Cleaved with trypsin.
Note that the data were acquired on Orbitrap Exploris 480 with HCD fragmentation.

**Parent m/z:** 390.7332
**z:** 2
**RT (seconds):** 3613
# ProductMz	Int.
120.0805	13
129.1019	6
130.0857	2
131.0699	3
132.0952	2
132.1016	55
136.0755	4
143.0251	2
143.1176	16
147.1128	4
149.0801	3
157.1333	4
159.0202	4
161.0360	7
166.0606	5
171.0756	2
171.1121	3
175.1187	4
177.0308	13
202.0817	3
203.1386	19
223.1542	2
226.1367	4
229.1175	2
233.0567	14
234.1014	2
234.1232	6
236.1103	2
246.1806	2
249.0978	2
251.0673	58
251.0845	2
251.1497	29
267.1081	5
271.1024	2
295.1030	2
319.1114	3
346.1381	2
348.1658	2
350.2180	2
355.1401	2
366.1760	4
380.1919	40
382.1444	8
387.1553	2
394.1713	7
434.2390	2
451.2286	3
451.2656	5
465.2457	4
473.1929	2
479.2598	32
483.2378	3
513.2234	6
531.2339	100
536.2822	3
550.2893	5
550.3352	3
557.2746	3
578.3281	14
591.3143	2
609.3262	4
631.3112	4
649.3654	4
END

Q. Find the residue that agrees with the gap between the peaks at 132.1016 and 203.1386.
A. Here the gap is 71.0370, a match for alanine (A) with its residue mass of 71.0371.

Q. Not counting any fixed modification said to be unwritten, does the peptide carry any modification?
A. None.

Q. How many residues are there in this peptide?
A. It contains 7 residues.

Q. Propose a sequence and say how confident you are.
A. LHEVVAL
Certainty: probable, 95%

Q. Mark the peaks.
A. y1 = 132.1016, y2 = 203.1386, a2 = 223.1542, b2 = 251.1497, int HEV-H2O = 348.1658, int HEV = 366.1760, b3 = 380.1919, a4 = 451.2656, int HEVV = 465.2457, b4 = 479.2598, a5 = 550.3352, b5 = 578.3281, b6 = 649.3654